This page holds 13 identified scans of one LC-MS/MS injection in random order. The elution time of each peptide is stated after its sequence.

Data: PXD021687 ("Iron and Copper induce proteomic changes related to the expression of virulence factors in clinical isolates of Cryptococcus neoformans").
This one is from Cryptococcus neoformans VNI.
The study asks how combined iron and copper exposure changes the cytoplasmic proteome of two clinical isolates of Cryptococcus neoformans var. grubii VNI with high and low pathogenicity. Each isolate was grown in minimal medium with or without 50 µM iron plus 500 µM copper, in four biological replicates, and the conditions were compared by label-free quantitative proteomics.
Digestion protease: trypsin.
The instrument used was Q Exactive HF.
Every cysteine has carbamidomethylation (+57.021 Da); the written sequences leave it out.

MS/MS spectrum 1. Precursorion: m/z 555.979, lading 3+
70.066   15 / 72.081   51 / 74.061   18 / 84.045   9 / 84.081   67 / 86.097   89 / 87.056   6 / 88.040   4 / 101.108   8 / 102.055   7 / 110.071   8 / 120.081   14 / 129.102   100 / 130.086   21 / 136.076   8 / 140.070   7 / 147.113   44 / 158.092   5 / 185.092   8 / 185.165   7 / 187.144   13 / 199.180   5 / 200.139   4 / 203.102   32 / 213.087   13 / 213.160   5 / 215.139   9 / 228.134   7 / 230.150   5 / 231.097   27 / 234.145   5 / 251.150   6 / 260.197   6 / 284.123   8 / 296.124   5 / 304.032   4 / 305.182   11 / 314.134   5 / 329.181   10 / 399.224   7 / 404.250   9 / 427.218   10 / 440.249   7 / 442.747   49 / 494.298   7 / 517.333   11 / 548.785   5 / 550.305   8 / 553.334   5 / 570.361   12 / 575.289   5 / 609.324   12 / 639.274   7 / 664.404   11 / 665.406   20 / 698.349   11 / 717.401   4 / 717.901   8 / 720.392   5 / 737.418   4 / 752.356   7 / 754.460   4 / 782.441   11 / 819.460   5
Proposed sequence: KTLNLPDFKDYAIK 99%
Ion assignments:
* 129.102 = y1-18
* 86.097 = imm(L/I)
* 84.081 = imm(K-17)
* 442.747 = y7(2+)
* 147.113 = y1
* 130.086 = y1-17
* 74.061 = y1(2+)
* 70.066 = imm(P)
* 120.081 = imm(F)
* 609.324 = y5
* 570.361 = b5
* 782.441 = b7
* 329.181 = int. TLN
* 136.076 = imm(Y)
* 550.305 = p-17(3+)
* 101.108 = a1
* 494.298 = y4
* 440.249 = b4-17
* 260.197 = y2
* 87.056 = imm(N)
* 720.392 = y6-17
* 553.334 = b5-17
* 548.785 = y9(2+)
* 230.150 = b2
* 88.040 = imm(D)
* 737.418 = y6
Likely interfering peptide: ETTLFIVASK, charge 2, m/z 554.82; its peaks: b2 231.097, y2 234.145, y3 305.182, y4 404.250, y5 517.333, y6 664.404
Eluted at 77.8 min

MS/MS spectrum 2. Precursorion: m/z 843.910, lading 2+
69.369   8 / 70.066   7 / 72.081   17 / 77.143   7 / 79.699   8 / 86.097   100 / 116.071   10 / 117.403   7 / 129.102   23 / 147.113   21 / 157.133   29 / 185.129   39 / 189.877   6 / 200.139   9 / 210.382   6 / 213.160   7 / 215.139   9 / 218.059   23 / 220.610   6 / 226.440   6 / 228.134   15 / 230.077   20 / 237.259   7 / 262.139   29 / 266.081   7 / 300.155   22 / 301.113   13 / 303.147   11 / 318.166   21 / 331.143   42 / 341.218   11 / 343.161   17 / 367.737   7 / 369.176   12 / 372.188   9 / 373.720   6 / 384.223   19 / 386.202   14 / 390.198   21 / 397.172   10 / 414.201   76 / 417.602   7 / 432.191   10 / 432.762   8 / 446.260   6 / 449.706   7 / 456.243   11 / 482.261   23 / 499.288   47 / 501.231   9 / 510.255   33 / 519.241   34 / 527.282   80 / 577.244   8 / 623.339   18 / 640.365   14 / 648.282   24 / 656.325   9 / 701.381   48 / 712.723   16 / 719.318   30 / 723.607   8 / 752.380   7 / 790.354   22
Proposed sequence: IADNILEQAAEEQDK 99%
Ion assignments:
* 86.097 = imm(L/I)
* 527.282 = b5
* 414.201 = b4
* 499.288 = a5
* 185.129 = b2
* 519.241 = y4
* 510.255 = b5-17
* 719.318 = y6
* 262.139 = y2
* 157.133 = a2
* 648.282 = y5
* 129.102 = y1-18
* 790.354 = y7
* 300.155 = b3
* 390.198 = y3
* 147.113 = y1
* 230.077 = int. DN
* 623.339 = b6-17
* 343.161 = int. DNI
* 228.134 = int. NI
* 640.365 = b6
* 386.202 = a4
* 301.113 = int. ADN
* 341.218 = int. NIL
* 456.243 = int. DNIL
* 397.172 = b4-17
* 501.231 = y4-18
* 372.188 = y3-18
* 200.139 = int. NI-28
* 752.380 = b7-17
Eluted at 79.6 min

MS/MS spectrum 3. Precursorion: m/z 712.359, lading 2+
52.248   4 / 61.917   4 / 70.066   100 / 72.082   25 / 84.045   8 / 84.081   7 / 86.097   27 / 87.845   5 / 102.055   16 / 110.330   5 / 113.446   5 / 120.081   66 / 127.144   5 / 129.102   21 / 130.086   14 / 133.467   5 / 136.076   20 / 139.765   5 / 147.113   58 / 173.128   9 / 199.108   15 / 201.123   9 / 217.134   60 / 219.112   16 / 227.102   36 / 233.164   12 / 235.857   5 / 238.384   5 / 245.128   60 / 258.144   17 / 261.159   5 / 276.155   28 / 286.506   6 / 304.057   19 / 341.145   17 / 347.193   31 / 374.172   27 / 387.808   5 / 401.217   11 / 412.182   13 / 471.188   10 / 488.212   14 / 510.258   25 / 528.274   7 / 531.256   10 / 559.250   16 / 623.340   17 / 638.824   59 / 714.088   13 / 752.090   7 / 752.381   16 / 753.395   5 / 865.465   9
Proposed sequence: FPENALELYAEK 99%
Ion assignments:
* 70.066 = imm(P)
* 120.081 = imm(F)
* 245.128 = b2
* 217.134 = a2
* 638.824 = y11(2+)
* 147.113 = y1
* 227.102 = int. PE
* 347.193 = y3
* 276.155 = y2
* 86.097 = imm(L/I)
* 374.172 = b3
* 510.258 = y4
* 129.102 = y1-18
* 136.076 = imm(Y)
* 258.144 = y2-18
* 623.340 = y5
* 341.145 = int. PEN
* 752.381 = y6
* 102.055 = imm(E)
* 559.250 = b5
* 199.108 = int. PE-28
* 130.086 = y1-17
* 488.212 = b4
* 412.182 = int. PENA
* 471.188 = b4-17
* 531.256 = a5
* 865.465 = y7
* 84.045 = imm(E-18)
* 84.081 = imm(K-17)
Eluted at 91.2 min

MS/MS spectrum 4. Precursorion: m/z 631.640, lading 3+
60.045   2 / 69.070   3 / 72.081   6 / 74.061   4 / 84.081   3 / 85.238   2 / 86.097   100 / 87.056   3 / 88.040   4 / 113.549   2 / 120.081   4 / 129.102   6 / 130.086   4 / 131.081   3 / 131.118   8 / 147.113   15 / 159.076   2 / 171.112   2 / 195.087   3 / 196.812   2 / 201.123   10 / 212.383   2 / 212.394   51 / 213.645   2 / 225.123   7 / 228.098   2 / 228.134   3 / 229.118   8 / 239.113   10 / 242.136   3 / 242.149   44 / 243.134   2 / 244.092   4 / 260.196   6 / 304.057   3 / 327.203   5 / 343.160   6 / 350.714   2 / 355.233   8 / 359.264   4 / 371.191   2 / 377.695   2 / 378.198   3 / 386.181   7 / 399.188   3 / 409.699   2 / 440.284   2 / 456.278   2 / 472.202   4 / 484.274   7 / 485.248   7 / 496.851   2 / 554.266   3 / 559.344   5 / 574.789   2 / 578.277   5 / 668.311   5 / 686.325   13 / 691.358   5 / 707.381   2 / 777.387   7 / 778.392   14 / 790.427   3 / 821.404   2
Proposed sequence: THFVSNIDGTDM[Oxidation]AEVLK 99%
Ion assignments:
* 86.097 = imm(L/I)
* 147.113 = y1
* 686.325 = b6
* 201.123 = int. ID-28
* 239.113 = b2
* 229.118 = int. ID
* 386.181 = b3
* 485.248 = b4
* 129.102 = y1-18
* 260.196 = y2
* 343.160 = int. NID
* 72.081 = imm(V)
* 668.311 = b6-18
* 559.344 = y5
* 359.264 = y3
* 130.086 = y1-17
* 120.081 = imm(F)
* 88.040 = imm(D)
* 74.061 = y1(2+)
* 87.056 = imm(N)
* 84.081 = imm(K-17)
* 131.081 = int. GT-28
* 228.134 = int. NI
* 554.266 = b5-18
* 159.076 = int. GT
* 821.404 = y7
* 60.045 = imm(S)
Eluted at 64.1 min

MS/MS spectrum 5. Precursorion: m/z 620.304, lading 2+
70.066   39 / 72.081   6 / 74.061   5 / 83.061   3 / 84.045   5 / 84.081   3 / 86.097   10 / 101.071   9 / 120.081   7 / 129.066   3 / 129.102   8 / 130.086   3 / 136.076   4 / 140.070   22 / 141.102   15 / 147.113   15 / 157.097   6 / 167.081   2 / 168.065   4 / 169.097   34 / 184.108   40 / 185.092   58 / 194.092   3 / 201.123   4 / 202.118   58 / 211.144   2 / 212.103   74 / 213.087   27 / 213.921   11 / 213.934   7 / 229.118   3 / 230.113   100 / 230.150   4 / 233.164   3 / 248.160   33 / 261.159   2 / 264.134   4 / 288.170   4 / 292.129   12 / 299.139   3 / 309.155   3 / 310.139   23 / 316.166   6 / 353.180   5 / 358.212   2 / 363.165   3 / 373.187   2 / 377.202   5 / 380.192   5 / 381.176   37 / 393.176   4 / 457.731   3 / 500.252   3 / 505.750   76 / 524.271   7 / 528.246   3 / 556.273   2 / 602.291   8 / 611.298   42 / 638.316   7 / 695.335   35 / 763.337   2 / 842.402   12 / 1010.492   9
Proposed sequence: QTPAFGNFETK 99%
Ion assignments:
* 230.113 = b2
* 505.750 = y9(2+)
* 212.103 = b2-18
* 202.118 = a2
* 611.298 = p-18(2+)
* 70.066 = imm(P)
* 381.176 = b4-17
* 695.335 = y6
* 169.097 = int. PA
* 248.160 = y2
* 213.087 = b2-17
* 310.139 = b3-17
* 147.113 = y1
* 141.102 = int. PA-28
* 842.402 = y7
* 1010.492 = y9
* 101.071 = a1
* 129.102 = y1-18
* 602.291 = b6
* 524.271 = y4
* 120.081 = imm(F)
* 638.316 = y5
* 316.166 = int. PAF
* 377.202 = y3
* 380.192 = b4-18
* 74.061 = imm(T)
* 84.045 = imm(E-18)
* 230.150 = y2-18
* 309.155 = b3-18
* 528.246 = b5-17
* 84.081 = imm(K-17)
* 130.086 = y1-17
* 556.273 = y10(2+)
* 373.187 = int. PAFG
Eluted at 59.6 min

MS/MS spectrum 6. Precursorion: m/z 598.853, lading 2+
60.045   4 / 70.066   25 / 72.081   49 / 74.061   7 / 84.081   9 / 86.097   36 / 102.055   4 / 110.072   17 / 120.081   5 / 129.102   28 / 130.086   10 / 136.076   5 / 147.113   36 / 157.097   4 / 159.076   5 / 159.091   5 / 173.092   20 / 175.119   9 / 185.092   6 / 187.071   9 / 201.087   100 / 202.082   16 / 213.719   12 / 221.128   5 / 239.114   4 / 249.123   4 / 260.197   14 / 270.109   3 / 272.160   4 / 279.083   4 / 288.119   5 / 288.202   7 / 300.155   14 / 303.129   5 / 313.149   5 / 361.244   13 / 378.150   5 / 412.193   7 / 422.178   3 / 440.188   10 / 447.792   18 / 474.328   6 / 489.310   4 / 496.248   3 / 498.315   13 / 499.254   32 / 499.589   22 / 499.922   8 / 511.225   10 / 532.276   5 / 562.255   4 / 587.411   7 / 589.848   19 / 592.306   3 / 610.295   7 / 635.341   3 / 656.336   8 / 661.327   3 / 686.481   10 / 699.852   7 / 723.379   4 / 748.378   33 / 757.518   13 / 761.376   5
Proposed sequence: SNTHAVLLTLK 99%
Ion assignments:
* 72.081 = imm(V)
* 86.097 = imm(L/I)
* 147.113 = y1
* 129.102 = y1-18
* 589.848 = p-18(2+)
* 447.792 = y8(2+)
* 110.072 = imm(H)
* 202.082 = b2
* 260.197 = y2
* 498.315 = y9(2+)
* 361.244 = y3
* 757.518 = y7
* 511.225 = b5
* 130.086 = y1-17
* 440.188 = b4
* 686.481 = y6
* 84.081 = imm(K-17)
* 74.061 = imm(T)
* 610.295 = b6
* 587.411 = y5
* 412.193 = a4
* 474.328 = y4
* 303.129 = b3
* 723.379 = b7
* 60.045 = a1
* 489.310 = y9-18(2+)
* 239.114 = int. TH
* 422.178 = b4-18
Eluted at 49.8 min

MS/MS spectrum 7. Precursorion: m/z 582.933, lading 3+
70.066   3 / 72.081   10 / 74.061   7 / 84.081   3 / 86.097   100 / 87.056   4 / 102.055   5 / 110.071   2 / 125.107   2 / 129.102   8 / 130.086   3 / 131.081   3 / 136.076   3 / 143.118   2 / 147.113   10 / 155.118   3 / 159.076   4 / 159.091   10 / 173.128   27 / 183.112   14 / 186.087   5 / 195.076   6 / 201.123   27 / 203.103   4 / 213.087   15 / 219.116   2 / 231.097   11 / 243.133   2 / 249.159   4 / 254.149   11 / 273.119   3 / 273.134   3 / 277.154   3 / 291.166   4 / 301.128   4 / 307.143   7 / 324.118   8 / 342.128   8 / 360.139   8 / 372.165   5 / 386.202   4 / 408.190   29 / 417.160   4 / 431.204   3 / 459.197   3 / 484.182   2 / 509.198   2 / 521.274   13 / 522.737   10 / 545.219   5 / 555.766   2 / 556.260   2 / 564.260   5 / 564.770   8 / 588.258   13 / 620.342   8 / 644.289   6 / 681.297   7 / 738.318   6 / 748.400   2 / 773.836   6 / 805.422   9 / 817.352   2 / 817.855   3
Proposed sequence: LSANWMSAANHSGEGSK 99%
Ion assignments:
* 86.097 = imm(L/I)
* 173.128 = a2
* 201.123 = b2
* 183.112 = b2-18
* 588.258 = y12(2+)
* 254.149 = b3-18
* 147.113 = y1
* 522.737 = y11(2+)
* 159.091 = imm(W)
* 129.102 = y1-18
* 74.061 = y1(2+)
* 681.297 = y13(2+)
* 773.836 = y15(2+)
* 738.318 = y14(2+)
* 372.165 = int. ANW
* 186.087 = int. AN
* 102.055 = imm(E)
* 564.260 = y6
* 87.056 = imm(N)
* 386.202 = b4
* 301.128 = int. NW
* 159.076 = int. SA
* 291.166 = y3
* 459.197 = int. SANW
* 84.081 = imm(K-17)
* 273.134 = int. NW-28
* 273.119 = int. SAN
* 817.855 = y16(2+)+i
* 131.081 = int. SA-28
* 130.086 = y1-17
* 110.071 = imm(H)
* 817.352 = y16(2+)
Eluted at 48.3 min

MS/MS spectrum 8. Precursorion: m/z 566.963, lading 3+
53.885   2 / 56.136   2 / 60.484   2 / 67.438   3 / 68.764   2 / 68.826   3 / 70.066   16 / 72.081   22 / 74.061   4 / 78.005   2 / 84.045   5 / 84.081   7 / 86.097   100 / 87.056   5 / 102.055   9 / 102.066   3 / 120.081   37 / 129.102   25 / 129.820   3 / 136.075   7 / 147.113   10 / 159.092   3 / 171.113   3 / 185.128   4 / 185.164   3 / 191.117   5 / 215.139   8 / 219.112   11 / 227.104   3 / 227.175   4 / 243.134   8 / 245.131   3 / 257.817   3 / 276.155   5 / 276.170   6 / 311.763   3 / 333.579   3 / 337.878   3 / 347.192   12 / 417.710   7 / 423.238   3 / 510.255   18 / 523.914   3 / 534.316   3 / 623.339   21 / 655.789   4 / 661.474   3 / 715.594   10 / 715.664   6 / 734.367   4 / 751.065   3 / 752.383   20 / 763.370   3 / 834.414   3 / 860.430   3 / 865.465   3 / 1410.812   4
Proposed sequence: FKFPENALELYAEK 99%
Ion assignments:
* 86.097 = imm(L/I)
* 120.081 = imm(F)
* 129.102 = y1-18
* 623.339 = y5
* 752.383 = y6
* 510.255 = y4
* 70.066 = imm(P)
* 347.192 = y3
* 147.113 = y1
* 102.055 = imm(E)
* 243.134 = int. LE
* 215.139 = int. LE-28
* 136.075 = imm(Y)
* 84.081 = imm(K-17)
* 417.710 = b7(2+)
* 276.170 = b2
* 276.155 = y2
* 87.056 = imm(N)
* 84.045 = imm(E-18)
* 74.061 = y1(2+)
* 185.128 = int. AL
* 734.367 = y6-18
* 834.414 = b7
* 865.465 = y7
* 763.370 = b6
* 423.238 = b3
* 227.104 = int. PE
* 245.131 = int. FP
Eluted at 133.2 min

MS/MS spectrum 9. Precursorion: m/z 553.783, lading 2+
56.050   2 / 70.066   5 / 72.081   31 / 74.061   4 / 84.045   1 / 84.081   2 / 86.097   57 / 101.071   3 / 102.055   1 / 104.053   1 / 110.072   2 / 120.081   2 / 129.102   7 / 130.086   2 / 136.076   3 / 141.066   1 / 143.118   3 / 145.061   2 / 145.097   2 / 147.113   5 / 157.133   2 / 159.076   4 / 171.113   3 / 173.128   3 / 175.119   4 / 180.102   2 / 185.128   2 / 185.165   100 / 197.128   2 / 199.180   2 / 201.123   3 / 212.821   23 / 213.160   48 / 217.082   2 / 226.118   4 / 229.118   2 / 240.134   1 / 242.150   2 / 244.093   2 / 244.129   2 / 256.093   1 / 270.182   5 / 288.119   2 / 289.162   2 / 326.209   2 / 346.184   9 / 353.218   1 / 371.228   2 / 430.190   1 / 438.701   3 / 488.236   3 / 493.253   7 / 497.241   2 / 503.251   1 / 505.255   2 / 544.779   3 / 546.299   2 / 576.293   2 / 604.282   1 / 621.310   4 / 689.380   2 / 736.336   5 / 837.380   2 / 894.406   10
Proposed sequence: LVGTDQFGNR 99%
Ion assignments:
* 185.165 = a2
* 86.097 = imm(L/I)
* 213.160 = b2
* 72.081 = imm(V)
* 894.406 = y8
* 346.184 = y3
* 493.253 = y4
* 736.336 = y6
* 270.182 = b3
* 621.310 = y5
* 159.076 = int. GT
* 175.119 = y1
* 74.061 = imm(T)
* 101.071 = imm(Q)
* 488.236 = y9-18(2+)
* 438.701 = y8-18(2+)
* 544.779 = p-18(2+)
* 244.093 = int. DQ
* 497.241 = y9(2+)
* 120.081 = imm(F)
* 289.162 = y2
* 217.082 = int. TD
* 371.228 = b4
* 837.380 = y7
* 84.045 = imm(Q-17)
* 141.066 = int. GT-18
* 353.218 = b4-18
* 604.282 = y5-17
Eluted at 45.3 min

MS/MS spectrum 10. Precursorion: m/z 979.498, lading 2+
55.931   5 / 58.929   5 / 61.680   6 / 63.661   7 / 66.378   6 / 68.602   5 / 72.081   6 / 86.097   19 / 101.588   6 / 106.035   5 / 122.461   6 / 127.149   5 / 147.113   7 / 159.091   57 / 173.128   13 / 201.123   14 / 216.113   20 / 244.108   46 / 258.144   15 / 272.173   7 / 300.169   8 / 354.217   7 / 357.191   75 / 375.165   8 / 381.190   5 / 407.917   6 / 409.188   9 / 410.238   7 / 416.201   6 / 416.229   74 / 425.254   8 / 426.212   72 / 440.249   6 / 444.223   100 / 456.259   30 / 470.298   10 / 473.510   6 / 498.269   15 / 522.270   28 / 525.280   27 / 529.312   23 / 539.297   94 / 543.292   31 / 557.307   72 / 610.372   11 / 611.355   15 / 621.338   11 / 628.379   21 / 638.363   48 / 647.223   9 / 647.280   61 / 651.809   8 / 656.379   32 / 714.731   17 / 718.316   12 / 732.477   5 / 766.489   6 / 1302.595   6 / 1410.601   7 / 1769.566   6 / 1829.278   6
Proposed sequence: SIGWIVPNYPLAPNCEK 99%
Ion assignments:
* 444.223 = b4
* 539.297 = b5-18
* 357.191 = int. IGW
* 416.229 = a4
* 557.307 = b5
* 426.212 = b4-18
* 647.280 = y5
* 159.091 = imm(W)
* 638.363 = b6-18
* 244.108 = int. GW
* 656.379 = b6
* 456.259 = int. GWIV
* 529.312 = a5
* 628.379 = a6
* 216.113 = int. GW-28
* 86.097 = imm(L/I)
* 258.144 = b3
* 201.123 = b2
* 173.128 = a2
* 718.316 = y6
* 300.169 = int. WI
* 375.165 = int. PNY
* 651.809 = y11(2+)
* 147.113 = y1
* 272.173 = int. WI-28
* 72.081 = imm(V)
Eluted at 112.0 min

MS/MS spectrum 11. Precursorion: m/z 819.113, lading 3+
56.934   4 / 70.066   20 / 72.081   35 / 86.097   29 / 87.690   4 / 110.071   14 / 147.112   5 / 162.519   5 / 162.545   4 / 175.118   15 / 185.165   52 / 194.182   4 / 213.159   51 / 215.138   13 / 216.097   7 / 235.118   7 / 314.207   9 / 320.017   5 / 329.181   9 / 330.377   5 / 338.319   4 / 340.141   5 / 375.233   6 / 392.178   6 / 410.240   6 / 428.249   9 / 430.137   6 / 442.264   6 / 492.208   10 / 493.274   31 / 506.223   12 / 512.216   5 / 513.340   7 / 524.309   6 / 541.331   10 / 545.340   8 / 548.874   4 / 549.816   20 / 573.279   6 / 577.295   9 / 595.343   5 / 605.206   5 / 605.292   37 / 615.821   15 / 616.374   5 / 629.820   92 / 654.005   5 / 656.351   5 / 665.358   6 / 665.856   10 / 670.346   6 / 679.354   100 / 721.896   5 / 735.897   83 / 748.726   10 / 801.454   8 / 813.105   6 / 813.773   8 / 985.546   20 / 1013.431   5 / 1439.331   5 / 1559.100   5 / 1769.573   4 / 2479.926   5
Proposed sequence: VLTNLAHMGSPHVLPSGQAGLSLR 99%
Ion assignments:
* 679.354 = b13(2+)
* 629.820 = b12(2+)
* 735.897 = b14(2+)
* 185.165 = a2
* 213.159 = b2
* 72.081 = imm(V)
* 493.274 = y10(2+)
* 86.097 = imm(L/I)
* 985.546 = y10
* 70.066 = imm(P)
* 549.816 = y11(2+)
* 175.118 = y1
* 110.071 = imm(H)
* 215.138 = int. LT
* 541.331 = b5
* 428.249 = b4
* 329.181 = int. LTN
* 314.207 = b3
* 545.340 = y5
* 801.454 = y8
* 513.340 = a5
* 216.097 = int. TN
* 235.118 = int. PH
* 524.309 = b5-17
* 410.240 = b4-18
* 375.233 = y3
* 442.264 = int. LTNL
* 813.105 = p-18(3+)
* 670.346 = b13-18(2+)
* 595.343 = b6-17
* 616.374 = y6
* 340.141 = int. AHM
Eluted at 83.3 min

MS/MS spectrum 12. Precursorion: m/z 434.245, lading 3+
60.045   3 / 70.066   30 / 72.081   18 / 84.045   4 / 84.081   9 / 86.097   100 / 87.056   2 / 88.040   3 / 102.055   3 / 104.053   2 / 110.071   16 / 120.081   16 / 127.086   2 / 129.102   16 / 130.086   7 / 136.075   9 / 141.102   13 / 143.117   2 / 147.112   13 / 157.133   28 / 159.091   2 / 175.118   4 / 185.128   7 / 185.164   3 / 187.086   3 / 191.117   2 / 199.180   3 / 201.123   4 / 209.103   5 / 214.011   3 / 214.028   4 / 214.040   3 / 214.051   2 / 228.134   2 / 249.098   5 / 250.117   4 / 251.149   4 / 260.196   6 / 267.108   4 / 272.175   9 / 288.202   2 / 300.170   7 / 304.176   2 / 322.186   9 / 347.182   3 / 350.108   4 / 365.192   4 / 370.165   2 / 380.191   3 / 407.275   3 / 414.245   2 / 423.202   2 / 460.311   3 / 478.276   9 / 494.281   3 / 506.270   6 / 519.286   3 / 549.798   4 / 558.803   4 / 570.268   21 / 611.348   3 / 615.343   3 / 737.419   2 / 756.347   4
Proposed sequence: ALEHLNYSLIK 99%
Ion assignments:
* 86.097 = imm(L/I)
* 157.133 = a2
* 129.102 = y1-18
* 110.071 = imm(H)
* 147.112 = y1
* 136.075 = imm(Y)
* 84.081 = imm(K-17)
* 185.128 = b2
* 130.086 = y1-17
* 260.196 = y2
* 249.098 = int. EH-18
* 267.108 = int. EH
* 201.123 = int. SL
* 365.192 = int. HLN
* 558.803 = y9(2+)
* 251.149 = int. HL
* 84.045 = imm(E-18)
* 549.798 = y9-18(2+)
* 615.343 = y10(2+)
* 102.055 = imm(E)
* 460.311 = y4
* 380.191 = int. LEH
* 494.281 = y8(2+)
* 60.045 = imm(S)
* 87.056 = imm(N)
* 228.134 = int. LN
* 737.419 = y6
Eluted at 65.0 min

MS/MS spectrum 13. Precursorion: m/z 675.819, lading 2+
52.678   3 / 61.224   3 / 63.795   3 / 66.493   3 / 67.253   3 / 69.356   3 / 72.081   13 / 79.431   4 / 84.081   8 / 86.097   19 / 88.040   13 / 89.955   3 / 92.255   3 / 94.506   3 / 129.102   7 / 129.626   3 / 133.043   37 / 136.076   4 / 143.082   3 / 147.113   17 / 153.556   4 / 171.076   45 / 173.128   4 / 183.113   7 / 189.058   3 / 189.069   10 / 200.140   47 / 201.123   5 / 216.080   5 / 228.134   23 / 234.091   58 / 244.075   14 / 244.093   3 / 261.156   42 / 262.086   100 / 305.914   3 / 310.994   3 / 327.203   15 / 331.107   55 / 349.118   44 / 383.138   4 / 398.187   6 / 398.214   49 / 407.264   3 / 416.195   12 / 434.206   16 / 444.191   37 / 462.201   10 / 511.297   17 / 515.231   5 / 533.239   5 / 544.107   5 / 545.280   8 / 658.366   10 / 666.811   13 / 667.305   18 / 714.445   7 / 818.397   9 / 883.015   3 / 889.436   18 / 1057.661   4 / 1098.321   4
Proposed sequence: CTSIACFLHNK 99%
Ion assignments:
* 262.086 = b2
* 234.091 = a2
* 331.107 = b3-18
* 398.214 = y3
* 349.118 = b3
* 261.156 = y2
* 133.043 = a1
* 444.191 = b4-18
* 86.097 = imm(L/I)
* 889.436 = y7
* 667.305 = p-17(2+)
* 511.297 = y4
* 147.113 = y1
* 434.206 = a4
* 244.075 = b2-18
* 666.811 = p-18(2+)
* 462.201 = b4
* 658.366 = y5
* 818.397 = y6
* 545.280 = y9(2+)
* 84.081 = imm(K-17)
* 183.113 = int. SI-18
* 129.102 = y1-18
* 201.123 = int. SI
* 533.239 = b5
* 515.231 = b5-18
* 173.128 = int. SI-28
Eluted at 58.0 min